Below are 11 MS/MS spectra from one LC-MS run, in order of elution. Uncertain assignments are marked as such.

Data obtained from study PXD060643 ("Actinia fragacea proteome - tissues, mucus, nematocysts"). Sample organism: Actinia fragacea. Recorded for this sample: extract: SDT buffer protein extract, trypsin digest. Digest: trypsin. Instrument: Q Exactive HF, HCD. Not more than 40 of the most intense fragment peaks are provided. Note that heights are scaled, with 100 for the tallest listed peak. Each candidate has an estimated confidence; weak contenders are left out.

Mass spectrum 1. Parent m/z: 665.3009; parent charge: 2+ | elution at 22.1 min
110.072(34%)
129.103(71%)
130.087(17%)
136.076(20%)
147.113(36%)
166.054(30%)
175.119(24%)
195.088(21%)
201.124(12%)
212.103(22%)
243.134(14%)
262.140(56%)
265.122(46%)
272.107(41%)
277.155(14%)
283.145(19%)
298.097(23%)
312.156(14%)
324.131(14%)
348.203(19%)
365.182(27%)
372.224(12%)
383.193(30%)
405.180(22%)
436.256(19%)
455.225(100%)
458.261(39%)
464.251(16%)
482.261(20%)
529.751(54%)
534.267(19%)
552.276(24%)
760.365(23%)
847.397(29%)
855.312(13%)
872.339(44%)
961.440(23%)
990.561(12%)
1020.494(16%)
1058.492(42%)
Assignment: C[Pyro-carbamidomethyl]KPNSGMNPVDK - 75%; alternatively another sequence or form - 25%
Fragment assignments: y1-H2O+ at 129.103; y1-NH3+ at 130.087; y1+ at 147.113; y2+ at 262.140; b2+ at 272.107; int PVD at 312.156; y4+ at 458.261; y10++ at 529.751; y7+ at 760.365; y8+ at 847.397; b8-NH3+ at 855.312; b8+ at 872.339; y9+ at 961.440; y10+ at 1058.492

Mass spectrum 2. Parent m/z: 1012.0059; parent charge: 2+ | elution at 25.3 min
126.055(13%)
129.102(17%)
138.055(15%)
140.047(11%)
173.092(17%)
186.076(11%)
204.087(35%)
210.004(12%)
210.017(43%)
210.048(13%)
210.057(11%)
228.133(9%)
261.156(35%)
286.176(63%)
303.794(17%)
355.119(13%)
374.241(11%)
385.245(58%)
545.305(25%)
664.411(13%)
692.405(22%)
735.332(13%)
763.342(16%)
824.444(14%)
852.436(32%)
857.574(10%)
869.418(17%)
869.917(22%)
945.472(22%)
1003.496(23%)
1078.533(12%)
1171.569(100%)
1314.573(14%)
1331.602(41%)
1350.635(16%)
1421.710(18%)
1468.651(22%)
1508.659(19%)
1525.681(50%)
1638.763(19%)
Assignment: TAIVVGHC[Propionamide]PEGSQQGNLNK - 55%; alternatively another sequence or form - 45%
Fragment assignments: y1-H2O+ at 129.102; b2+ at 173.092; int NL at 228.133; y2+ at 261.156; b3+ at 286.176; y3+ at 374.241; b4+ at 385.245; y5+ at 545.305; a8+ at 824.444; b8+ at 852.436; y16++ at 869.418; y16++ iso1 at 869.917; y9+ at 945.472; p-NH3++ at 1003.496; b10+ at 1078.533; y11+ at 1171.569; b13+ at 1350.635; y15+ at 1638.763

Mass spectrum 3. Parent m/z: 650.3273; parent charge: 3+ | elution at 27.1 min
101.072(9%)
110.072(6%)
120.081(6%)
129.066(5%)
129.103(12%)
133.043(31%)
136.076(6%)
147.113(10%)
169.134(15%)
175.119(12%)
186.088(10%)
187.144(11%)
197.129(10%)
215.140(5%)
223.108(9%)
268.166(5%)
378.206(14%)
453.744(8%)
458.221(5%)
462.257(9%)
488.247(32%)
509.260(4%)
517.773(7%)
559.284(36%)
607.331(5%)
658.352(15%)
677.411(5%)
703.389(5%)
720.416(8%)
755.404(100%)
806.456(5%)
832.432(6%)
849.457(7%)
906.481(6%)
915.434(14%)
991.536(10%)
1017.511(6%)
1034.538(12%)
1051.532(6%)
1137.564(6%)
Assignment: [Carbamyl]-KGQHLLEGQC[Carbamidomethyl]PVAPSER - 55%; alternatively another sequence or form - 45%
Fragment assignments: imm. Q at 101.072; imm. H at 110.072; imm. C(cam) at 133.043; int PV-CO at 169.134; y1+ at 175.119; int GQ at 186.088; int PV at 197.129; int PVA at 268.166; y7++ at 378.206; b8++ at 453.744; y8++ at 458.221; y4+ at 488.247; b9-NH3++ at 509.260; b9++ at 517.773; y5+ at 559.284; b5+ at 607.331; y6+ at 658.352; b6-NH3+ at 703.389; b6+ at 720.416; y7+ at 755.404; b7-NH3+ at 832.432; b7+ at 849.457; b8+ at 906.481; y8+ at 915.434; b9-NH3+ at 1017.511; b9+ at 1034.538

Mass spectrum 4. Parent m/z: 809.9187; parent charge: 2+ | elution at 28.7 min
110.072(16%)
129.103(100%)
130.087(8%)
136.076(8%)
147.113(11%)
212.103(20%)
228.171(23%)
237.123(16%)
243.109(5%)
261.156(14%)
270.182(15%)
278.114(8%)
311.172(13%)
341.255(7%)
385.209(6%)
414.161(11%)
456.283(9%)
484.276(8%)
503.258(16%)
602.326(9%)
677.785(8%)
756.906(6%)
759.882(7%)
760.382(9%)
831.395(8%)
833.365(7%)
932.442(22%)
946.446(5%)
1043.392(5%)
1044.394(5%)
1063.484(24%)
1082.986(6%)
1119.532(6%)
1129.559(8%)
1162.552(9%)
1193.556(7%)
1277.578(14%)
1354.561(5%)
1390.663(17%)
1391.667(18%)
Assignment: VKLDVMTNDVNQNK at M+1 - 99%
Fragment assignments: y1-H2O+ at 129.103; y1-NH3+ at 130.087; y1+ at 147.113; b2+ at 228.171; y2+ at 261.156; b3+ at 341.255; b4+ at 456.283; y4+ at 503.258; y5+ at 602.326; y13++ at 759.882; y13++ iso1 at 760.382; y7+ at 831.395; y8+ at 932.442; y9+ at 1063.484; y10+ at 1162.552; y11+ at 1277.578; y12+ at 1390.663; y12+ iso1 at 1391.667

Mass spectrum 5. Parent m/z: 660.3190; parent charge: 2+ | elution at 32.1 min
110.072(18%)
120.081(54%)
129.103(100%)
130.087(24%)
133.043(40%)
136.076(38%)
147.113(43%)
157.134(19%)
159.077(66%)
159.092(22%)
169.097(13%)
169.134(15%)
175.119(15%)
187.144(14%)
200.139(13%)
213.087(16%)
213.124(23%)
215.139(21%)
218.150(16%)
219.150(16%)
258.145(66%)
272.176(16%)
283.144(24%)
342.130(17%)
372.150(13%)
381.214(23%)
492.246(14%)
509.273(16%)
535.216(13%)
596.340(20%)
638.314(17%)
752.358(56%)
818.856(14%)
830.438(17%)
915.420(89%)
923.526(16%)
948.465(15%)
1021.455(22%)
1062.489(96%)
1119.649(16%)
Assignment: TGVFYNEQYAK - 99%
Fragment assignments: imm. F at 120.081; y1-H2O+ at 129.103; y1-NH3+ at 130.087; imm. Y at 136.076; y1+ at 147.113; b2+ at 159.077; y2-H2O+ at 200.139; y2+ at 218.150; b3+ at 258.145; int NEQ at 372.150; y3+ at 381.214; y4-NH3+ at 492.246; y4+ at 509.273; int YNEQ at 535.216; y5+ at 638.314; y6+ at 752.358; y7+ at 915.420; y8+ at 1062.489

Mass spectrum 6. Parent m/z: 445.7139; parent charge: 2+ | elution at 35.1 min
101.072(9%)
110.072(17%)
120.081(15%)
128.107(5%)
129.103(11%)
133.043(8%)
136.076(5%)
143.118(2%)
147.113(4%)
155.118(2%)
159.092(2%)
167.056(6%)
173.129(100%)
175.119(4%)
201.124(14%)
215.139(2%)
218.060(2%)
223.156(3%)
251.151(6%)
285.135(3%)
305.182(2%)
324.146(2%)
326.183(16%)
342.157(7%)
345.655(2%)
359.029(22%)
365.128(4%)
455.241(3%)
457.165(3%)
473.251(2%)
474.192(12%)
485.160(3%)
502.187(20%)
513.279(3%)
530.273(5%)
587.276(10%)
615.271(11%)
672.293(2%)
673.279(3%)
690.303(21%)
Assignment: TVC[Carbamidomethyl]GFHLG - 98%
Fragment assignments: imm. H at 110.072; imm. F at 120.081; imm. C(cam) at 133.043; a2+ at 173.129; b2+ at 201.124; int C[Carbamidomethyl]G at 218.060; int HL-CO at 223.156; int HL at 251.151; int FH at 285.135; y3+ at 326.183; int GFH at 342.157; y6++ at 345.655; int C[Carbamidomethyl]GF at 365.128; y4-H2O+ at 455.241; y4+ at 473.251; int C[Carbamidomethyl]GFH at 502.187; y5+ at 530.273; y6+ at 690.303

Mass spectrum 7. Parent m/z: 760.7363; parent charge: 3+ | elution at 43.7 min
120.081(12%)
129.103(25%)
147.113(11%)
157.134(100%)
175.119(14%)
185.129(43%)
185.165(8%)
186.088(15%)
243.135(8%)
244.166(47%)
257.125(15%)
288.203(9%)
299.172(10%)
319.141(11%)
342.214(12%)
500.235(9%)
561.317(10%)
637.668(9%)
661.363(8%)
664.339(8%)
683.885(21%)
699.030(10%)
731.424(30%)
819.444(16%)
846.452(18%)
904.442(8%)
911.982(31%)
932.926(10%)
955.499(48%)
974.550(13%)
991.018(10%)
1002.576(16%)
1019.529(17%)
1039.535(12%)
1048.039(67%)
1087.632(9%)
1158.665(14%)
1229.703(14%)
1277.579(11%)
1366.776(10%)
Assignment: ALGGASGQDGVHAALKDGIILC[Carbamidomethyl]R at M+1 - 99%
Fragment assignments: a2+ at 157.134; y1+ at 175.119; b2+ at 185.129; int GQ at 186.088; b4+ at 299.172; y4+ at 561.317; y12++ at 683.885; y21+++ at 699.030; y6+ at 731.424; y15++ at 819.444; y7+ at 846.452; y17++ at 911.982; y18++ at 955.499; y8+ at 974.550; y19++ at 991.018; y20++ at 1019.529; y21-NH3++ at 1039.535; y21++ at 1048.039; y9+ at 1087.632; y10+ at 1158.665; y11+ at 1229.703; y12+ at 1366.776

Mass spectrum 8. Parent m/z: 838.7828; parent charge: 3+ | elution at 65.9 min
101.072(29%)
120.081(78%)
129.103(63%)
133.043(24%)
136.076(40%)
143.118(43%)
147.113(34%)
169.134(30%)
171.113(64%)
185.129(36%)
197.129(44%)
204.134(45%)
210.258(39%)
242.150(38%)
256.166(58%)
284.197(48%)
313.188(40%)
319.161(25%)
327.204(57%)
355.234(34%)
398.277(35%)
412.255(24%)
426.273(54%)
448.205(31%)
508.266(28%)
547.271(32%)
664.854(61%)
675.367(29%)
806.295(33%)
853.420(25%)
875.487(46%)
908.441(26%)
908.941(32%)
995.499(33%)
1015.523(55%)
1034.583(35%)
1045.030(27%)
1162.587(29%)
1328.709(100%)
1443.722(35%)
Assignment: VALAAVGVQN[Deamidated]FDPNEISLKVEDGK - 80%; alternatively VALAAVGVQNFDPNEISLKVEDGK at M+1 - 5%; alternatively another sequence or form - 15%
Fragment assignments (top candidate): imm. Q at 101.072; imm. F at 120.081; y1-H2O+ at 129.103; a2+ at 143.118; y1+ at 147.113; b2+ at 171.113; int AL at 185.129; y2+ at 204.134; int AAV at 242.150; int ALA at 256.166; b3+ at 284.197; y3+ at 319.161; int ALAA at 327.204; b4+ at 355.234; a5+ at 398.277; b5+ at 426.273; y4+ at 448.205; y5+ at 547.271; y12++ at 664.854; y6+ at 675.367; y15++ at 853.420; y8+ at 875.487; y16-H2O++ at 908.441; y16-NH3++ at 908.941; y18++ at 995.499; y19++ at 1045.030; y12+ at 1328.709; y13+ at 1443.722

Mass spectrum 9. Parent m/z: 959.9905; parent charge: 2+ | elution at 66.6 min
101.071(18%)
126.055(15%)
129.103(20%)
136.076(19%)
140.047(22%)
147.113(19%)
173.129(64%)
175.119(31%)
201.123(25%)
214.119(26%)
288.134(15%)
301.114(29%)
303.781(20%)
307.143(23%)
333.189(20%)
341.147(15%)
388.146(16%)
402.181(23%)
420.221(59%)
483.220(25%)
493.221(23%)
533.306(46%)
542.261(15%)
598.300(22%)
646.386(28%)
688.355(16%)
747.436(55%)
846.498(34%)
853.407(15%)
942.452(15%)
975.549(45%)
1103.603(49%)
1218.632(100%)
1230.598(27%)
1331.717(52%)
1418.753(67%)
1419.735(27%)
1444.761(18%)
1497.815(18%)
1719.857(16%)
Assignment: SIN[Deamidated]GQSLDQEVTLLSGTR - 85%; alternatively another sequence or form - 15%
Fragment assignments: imm. Q at 101.071; a2+ at 173.129; y1+ at 175.119; b2+ at 201.123; int N[Deamidated]GQ at 301.114; y3+ at 333.189; int N[Deamidated]GQS at 388.146; y4+ at 420.221; b5-H2O+ at 483.220; y5+ at 533.306; y6+ at 646.386; y7+ at 747.436; y8+ at 846.498; y9+ at 975.549; y10+ at 1103.603; y11+ at 1218.632; y12+ at 1331.717; y13+ at 1418.753

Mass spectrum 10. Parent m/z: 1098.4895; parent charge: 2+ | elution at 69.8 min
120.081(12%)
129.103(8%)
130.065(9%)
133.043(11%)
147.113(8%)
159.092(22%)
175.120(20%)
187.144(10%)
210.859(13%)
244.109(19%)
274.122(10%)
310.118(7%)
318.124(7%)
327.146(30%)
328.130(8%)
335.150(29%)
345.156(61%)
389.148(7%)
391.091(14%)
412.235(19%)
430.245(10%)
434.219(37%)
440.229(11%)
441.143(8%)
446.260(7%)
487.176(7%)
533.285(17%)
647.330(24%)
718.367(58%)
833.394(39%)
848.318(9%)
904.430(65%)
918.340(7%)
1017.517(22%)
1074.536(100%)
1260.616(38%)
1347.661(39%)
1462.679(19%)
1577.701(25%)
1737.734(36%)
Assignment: WGTVC[Carbamidomethyl]DDGWN[Deamidated]ITAANVVC[Carbamidomethyl]R at M+1 - 85%; alternatively another sequence or form - 15%
Fragment assignments: imm. C(cam) at 133.043; imm. W at 159.092; y1+ at 175.120; b2+ at 244.109; y2-NH3+ at 318.124; b3-H2O+ at 327.146; y2+ at 335.150; b3+ at 345.156; int C[Carbamidomethyl]DD at 391.091; y3+ at 434.219; y4+ at 533.285; y5+ at 647.330; y6+ at 718.367

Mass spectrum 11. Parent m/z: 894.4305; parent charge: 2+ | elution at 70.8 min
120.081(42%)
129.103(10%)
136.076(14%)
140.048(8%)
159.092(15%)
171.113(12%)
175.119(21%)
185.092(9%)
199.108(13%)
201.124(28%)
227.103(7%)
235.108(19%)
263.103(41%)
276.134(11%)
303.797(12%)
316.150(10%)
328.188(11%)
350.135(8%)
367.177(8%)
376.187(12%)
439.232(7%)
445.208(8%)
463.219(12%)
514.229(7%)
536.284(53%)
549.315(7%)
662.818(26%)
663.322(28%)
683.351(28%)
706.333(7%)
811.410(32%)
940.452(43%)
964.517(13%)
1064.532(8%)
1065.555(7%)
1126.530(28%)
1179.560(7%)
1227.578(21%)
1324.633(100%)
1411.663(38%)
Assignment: FDISPTWEQFPTYR at M+1 - 99%
Fragment assignments: imm. F at 120.081; imm. Y at 136.076; imm. W at 159.092; int PT-CO at 171.113; y1+ at 175.119; int SP at 185.092; int PT at 199.108; int IS at 201.124; a2+ at 235.108; b2+ at 263.103; int QF at 276.134; int DIS at 316.150; b3+ at 376.187; y3+ at 439.232; b4-H2O+ at 445.208; b4+ at 463.219; int PTWE at 514.229; y4+ at 536.284; y10++ at 662.818; y10++ iso1 at 663.322; y5+ at 683.351; y11++ at 706.333; y6+ at 811.410; y7+ at 940.452; y8+ at 1126.530; y9+ at 1227.578; y10+ at 1324.633; y11+ at 1411.663